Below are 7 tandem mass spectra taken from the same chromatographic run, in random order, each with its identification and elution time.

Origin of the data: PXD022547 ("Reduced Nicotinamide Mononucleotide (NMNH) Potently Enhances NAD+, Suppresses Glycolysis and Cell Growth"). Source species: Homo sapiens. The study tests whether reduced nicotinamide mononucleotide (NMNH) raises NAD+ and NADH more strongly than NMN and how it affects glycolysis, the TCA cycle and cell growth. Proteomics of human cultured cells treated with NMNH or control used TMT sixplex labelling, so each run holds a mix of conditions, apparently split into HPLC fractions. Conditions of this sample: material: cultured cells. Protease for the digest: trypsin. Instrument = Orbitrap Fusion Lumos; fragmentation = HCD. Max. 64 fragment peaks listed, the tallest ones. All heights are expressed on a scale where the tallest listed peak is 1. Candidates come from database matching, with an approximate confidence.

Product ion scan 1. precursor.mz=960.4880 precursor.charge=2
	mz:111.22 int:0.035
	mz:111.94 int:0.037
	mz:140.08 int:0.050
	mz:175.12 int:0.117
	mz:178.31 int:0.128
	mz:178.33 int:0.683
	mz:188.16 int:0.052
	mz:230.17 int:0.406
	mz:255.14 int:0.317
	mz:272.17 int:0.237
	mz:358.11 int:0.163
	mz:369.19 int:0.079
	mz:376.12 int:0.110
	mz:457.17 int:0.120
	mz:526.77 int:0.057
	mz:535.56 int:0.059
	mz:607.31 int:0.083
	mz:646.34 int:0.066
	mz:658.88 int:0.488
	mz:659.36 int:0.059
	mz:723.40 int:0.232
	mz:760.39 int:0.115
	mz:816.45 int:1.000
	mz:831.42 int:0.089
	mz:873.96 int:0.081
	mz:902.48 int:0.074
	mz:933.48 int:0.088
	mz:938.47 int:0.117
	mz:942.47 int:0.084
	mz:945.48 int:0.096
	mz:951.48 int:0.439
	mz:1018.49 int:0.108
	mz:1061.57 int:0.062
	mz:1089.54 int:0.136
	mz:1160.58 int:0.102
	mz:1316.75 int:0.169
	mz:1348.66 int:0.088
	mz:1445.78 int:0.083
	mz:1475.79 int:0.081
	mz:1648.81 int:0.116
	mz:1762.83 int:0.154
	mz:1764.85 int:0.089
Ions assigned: 175.12 -> y1, 272.17 -> y2, 760.39 -> y7, 831.42 -> y8, 902.48 -> y9, 1316.75 -> y11, 658.88 -> y11 2+, 1445.78 -> y12, 723.40 -> y12 2+, 816.45 -> y14 2+, 873.96 -> y15 2+, 376.12 -> b3, 1018.49 -> b7, 1089.54 -> b8, 1160.58 -> b9, 1348.66 -> b11, 1648.81 -> b14, 255.14 -> y2-NH3, 369.19 -> y3-NH3, 942.47 -> y10-NH3, 358.11 -> b3-H2O, 457.17 -> b4-H2O, 951.48 -> precursor-H2O 2+, 230.17 -> whole tag
Match: [Acetyl]-MDSVEK[TMT6plex]GAATSVSNPR - 99%
RT (min): 45.7

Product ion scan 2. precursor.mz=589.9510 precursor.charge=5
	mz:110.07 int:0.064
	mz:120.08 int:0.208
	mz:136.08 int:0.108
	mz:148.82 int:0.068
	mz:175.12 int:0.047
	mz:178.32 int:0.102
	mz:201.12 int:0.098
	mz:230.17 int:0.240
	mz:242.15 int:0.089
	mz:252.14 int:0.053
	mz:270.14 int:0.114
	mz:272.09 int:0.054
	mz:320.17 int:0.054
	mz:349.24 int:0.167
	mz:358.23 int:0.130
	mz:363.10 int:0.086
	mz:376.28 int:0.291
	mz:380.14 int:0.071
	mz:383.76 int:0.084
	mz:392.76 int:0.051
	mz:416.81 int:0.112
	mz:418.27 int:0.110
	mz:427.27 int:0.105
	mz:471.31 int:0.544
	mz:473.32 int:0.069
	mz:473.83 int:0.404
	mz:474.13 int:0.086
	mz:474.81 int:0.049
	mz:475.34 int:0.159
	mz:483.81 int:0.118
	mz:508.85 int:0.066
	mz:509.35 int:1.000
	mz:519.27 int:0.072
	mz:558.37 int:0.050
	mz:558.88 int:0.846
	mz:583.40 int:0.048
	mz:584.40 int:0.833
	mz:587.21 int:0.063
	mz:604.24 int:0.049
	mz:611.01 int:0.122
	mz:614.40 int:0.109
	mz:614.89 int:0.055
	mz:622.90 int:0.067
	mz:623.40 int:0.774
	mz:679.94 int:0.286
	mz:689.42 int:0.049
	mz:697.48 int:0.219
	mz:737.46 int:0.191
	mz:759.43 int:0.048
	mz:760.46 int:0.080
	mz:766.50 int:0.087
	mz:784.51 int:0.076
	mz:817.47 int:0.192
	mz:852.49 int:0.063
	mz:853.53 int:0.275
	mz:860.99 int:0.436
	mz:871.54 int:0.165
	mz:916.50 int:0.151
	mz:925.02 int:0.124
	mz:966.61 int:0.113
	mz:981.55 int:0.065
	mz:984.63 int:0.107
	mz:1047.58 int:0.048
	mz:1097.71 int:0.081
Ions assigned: 376.28 -> y1, 475.34 -> y2, 416.81 -> y3 2+, 473.83 -> y4 2+, 509.35 -> y5 2+, 558.88 -> y6 2+, 623.40 -> y7 2+, 679.94 -> y8 2+, 737.46 -> y9 2+, 817.47 -> y10 2+, 860.99 -> y11 2+, 925.02 -> y12 2+, 981.55 -> y13 2+, 358.23 -> b2, 471.31 -> b3, 584.40 -> b4, 697.48 -> b5, 784.51 -> b6, 871.54 -> b7, 984.63 -> b8, 1097.71 -> b9, 614.40 -> y7-H2O 2+, 614.89 -> y7-NH3 2+, 916.50 -> y12-NH3 2+, 766.50 -> b6-H2O, 853.53 -> b7-H2O, 966.61 -> b8-H2O, 201.12 -> LS internal, 242.15 -> LQ internal, 363.10 -> SC[Carbamidomethyl]D internal, 230.17 -> whole tag
Match: [TMT6plex]-GAIILSSLLQSC[Carbamidomethyl]DLEVANK[TMT6plex]VK[TMT6plex] - 99%
RT (min): 93.1

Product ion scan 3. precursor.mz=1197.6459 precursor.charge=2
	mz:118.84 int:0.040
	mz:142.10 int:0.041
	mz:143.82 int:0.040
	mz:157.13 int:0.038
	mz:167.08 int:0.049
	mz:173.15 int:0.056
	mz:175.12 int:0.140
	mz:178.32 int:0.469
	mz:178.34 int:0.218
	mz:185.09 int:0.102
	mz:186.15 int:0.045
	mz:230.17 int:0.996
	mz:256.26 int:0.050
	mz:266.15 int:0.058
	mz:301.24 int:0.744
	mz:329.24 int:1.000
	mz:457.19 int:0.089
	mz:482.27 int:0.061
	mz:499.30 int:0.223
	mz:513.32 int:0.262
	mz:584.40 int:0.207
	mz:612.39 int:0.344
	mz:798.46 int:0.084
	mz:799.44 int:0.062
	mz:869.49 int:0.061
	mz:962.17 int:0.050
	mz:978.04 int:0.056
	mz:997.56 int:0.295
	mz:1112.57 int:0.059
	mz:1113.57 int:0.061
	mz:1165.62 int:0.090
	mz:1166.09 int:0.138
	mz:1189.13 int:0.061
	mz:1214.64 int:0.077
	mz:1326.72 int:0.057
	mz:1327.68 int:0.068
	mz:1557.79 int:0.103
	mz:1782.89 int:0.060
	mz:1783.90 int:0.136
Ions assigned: 175.12 -> y1, 499.30 -> y5, 798.46 -> y7, 869.49 -> y8, 997.56 -> y9, 1112.57 -> y10, 1326.72 -> y12, 329.24 -> b1, 513.32 -> b3, 612.39 -> b4, 1782.89 -> b14, 482.27 -> y5-NH3, 301.24 -> a1, 584.40 -> a4, 1189.13 -> precursor-NH3 2+, 167.08 -> PS-H2O internal, 185.09 -> PS internal, 457.19 -> PETE internal, 230.17 -> whole tag, 1113.57 -> y10 iso1
Match: [TMT6plex]-VPSVPETELTDQAWLPAGVR - 99%
RT (min): 86.8

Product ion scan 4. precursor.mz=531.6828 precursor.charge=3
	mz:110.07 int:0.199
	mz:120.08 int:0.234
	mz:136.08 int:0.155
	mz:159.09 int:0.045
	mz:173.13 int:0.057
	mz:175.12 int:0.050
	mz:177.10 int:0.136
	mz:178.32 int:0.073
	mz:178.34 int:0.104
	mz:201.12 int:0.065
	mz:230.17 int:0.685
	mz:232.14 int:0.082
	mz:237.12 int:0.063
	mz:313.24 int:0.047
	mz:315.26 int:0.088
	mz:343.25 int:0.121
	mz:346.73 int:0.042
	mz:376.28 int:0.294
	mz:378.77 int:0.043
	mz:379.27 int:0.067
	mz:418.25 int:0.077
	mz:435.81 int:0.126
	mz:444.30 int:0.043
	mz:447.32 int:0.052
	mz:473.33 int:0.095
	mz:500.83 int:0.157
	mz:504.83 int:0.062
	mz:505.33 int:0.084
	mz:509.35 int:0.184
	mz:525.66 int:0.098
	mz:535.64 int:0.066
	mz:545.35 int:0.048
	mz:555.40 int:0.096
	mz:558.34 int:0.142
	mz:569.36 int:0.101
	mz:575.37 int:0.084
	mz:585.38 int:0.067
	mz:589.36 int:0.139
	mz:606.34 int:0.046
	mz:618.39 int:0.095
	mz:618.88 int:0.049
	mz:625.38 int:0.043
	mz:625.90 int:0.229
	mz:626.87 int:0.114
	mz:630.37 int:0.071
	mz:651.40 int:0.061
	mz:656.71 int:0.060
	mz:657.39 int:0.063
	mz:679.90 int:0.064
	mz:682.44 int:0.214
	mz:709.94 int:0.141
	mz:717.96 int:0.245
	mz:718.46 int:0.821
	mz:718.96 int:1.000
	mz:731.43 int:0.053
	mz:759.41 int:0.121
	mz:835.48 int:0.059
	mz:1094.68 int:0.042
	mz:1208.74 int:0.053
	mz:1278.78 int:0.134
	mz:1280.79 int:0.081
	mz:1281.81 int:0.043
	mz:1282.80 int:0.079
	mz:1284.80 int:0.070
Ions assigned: 376.28 -> y1, 651.40 -> y3, 504.83 -> y4 2+, 569.36 -> y5 2+, 625.90 -> y6 2+, 343.25 -> b1, 585.38 -> b3, 545.35 -> b5 2+, 315.26 -> a1, 120.08 -> immonium F, 230.17 -> whole tag
Match: [TMT6plex]-LIEK[TMT6plex]FQK[TMT6plex] - 99%
RT (min): 50.8

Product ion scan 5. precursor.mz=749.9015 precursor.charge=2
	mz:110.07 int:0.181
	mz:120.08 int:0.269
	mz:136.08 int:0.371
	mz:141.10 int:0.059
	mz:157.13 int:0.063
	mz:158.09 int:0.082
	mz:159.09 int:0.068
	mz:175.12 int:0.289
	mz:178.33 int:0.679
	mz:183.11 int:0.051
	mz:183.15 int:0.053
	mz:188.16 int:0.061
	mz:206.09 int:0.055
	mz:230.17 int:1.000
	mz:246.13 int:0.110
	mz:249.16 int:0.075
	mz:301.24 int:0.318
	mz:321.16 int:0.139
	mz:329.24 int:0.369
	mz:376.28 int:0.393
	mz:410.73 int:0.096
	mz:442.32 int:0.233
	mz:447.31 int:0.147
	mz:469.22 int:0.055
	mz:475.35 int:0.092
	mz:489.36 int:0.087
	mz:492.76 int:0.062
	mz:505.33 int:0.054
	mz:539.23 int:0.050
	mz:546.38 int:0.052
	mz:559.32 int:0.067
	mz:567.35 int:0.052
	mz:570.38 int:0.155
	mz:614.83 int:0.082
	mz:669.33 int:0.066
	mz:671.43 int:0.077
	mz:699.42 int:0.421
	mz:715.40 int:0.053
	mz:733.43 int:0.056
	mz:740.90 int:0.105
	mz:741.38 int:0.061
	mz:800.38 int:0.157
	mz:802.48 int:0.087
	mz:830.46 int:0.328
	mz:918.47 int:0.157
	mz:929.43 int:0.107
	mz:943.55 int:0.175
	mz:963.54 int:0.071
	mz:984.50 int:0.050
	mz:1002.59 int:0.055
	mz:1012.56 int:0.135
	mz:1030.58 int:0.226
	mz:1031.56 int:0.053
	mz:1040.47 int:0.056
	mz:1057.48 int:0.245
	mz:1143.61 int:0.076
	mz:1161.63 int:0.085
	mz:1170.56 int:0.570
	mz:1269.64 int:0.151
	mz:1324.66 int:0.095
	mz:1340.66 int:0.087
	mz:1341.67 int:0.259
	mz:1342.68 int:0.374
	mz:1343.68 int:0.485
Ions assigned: 175.12 -> y1, 469.22 -> y3, 669.33 -> y5, 800.38 -> y6, 929.43 -> y7, 1057.48 -> y8, 1170.56 -> y9, 329.24 -> b1, 442.32 -> b2, 570.38 -> b3, 699.42 -> b4, 830.46 -> b5, 943.55 -> b6, 1030.58 -> b7, 1161.63 -> b8, 1324.66 -> b9, 158.09 -> y1-NH3, 321.16 -> y2-NH3, 539.23 -> y4-NH3, 1040.47 -> y8-NH3, 1012.56 -> b7-H2O, 1143.61 -> b8-H2O, 301.24 -> a1, 671.43 -> a4, 1002.59 -> a7, 740.90 -> precursor-H2O 2+, 741.38 -> precursor-NH3 2+, 136.08 -> immonium Y, 230.17 -> whole tag
Match: [TMT6plex]-VLQEMLSMYR - 99%
RT (min): 85.0

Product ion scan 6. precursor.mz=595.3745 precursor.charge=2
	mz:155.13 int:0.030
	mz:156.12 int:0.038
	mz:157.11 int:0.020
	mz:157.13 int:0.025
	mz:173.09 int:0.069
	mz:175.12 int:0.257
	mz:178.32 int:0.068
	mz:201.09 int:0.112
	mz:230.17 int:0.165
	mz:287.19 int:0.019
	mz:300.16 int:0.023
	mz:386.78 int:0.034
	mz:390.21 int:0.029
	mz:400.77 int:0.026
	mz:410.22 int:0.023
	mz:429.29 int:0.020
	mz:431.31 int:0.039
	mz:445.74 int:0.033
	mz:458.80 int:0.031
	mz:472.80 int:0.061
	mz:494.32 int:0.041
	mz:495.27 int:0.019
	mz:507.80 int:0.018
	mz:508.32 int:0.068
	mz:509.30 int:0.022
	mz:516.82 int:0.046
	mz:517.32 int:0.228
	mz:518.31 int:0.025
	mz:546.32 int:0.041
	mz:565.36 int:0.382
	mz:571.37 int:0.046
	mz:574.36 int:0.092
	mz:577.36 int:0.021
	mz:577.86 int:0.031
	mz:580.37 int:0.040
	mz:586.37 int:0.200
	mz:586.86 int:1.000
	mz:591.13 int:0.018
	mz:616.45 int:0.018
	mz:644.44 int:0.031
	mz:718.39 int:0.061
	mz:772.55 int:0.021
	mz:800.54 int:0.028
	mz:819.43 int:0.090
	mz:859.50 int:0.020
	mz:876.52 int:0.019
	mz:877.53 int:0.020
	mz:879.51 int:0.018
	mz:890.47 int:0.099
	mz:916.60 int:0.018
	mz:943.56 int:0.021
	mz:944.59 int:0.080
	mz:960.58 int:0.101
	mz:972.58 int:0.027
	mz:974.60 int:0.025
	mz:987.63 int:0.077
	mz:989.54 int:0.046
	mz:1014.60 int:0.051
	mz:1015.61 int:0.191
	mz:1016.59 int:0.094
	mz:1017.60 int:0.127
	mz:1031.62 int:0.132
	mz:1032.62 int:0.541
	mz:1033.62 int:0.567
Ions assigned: 175.12 -> y1, 390.21 -> y4, 287.19 -> b1, 644.44 -> b2, 800.54 -> b4, 400.77 -> b4 2+, 429.29 -> b5 2+, 944.59 -> b6, 472.80 -> b6 2+, 508.32 -> b7 2+, 157.11 -> y1-H2O, 772.55 -> a4, 916.60 -> a6, 586.37 -> precursor-H2O 2+, 586.86 -> precursor-NH3 2+, 230.17 -> whole tag
Match: [TMT6plex]-GK[TMT6plex]GVGSAR - 98%
RT (min): 18.4

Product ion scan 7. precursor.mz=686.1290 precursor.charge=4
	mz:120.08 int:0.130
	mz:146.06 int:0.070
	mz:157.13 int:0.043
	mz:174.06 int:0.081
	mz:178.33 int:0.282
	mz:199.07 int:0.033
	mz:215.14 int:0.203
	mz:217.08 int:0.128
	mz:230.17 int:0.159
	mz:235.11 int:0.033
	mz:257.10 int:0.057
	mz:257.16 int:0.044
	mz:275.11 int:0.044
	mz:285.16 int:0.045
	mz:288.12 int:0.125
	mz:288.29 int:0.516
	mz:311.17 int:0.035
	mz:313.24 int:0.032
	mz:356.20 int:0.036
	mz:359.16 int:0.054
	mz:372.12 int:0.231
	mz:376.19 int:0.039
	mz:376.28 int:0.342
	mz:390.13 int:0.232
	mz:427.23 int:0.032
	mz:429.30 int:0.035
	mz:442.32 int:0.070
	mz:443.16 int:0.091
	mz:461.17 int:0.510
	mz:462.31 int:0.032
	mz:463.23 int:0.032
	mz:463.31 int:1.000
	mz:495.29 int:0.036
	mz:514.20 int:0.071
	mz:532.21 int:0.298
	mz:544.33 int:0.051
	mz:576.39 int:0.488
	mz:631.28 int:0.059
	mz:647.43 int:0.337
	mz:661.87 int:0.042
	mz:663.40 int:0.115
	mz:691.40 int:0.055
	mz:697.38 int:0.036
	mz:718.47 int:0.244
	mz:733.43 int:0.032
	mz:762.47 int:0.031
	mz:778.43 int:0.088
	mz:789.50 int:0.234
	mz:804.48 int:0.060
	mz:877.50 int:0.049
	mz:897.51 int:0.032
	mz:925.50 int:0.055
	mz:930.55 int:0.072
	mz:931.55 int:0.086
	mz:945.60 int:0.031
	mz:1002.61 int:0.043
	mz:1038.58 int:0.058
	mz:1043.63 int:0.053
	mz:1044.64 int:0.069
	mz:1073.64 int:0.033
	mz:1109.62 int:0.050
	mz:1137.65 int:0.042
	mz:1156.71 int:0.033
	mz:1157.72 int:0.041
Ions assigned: 376.28 -> y1, 463.31 -> y2, 576.39 -> y3, 647.43 -> y4, 718.47 -> y5, 789.50 -> y6, 945.60 -> y8, 1002.61 -> y9, 1073.64 -> y10, 174.06 -> b1, 275.11 -> b2, 390.13 -> b3, 461.17 -> b4, 532.21 -> b5, 631.28 -> b6, 930.55 -> y15-NH3 2+, 257.10 -> b2-H2O, 372.12 -> b3-H2O, 443.16 -> b4-H2O, 514.20 -> b5-H2O, 146.06 -> a1, 199.07 -> TD-H2O internal, 217.08 -> TD internal, 235.11 -> SF internal, 285.16 -> AGGV internal, 288.12 -> TDA internal, 359.16 -> TDAA internal, 376.19 -> DFL internal, 429.30 -> AK[TMT6plex] internal, 544.33 -> AK[TMT6plex]D internal, 663.40 -> SFAK[TMT6plex] internal, 691.40 -> FAK[TMT6plex]D internal, 120.08 -> immonium F, 230.17 -> whole tag
Match: [Acetyl]-MTDAAVSFAK[TMT6plex]DFLAGGVAAAISK[TMT6plex] - 99%
RT (min): 109.1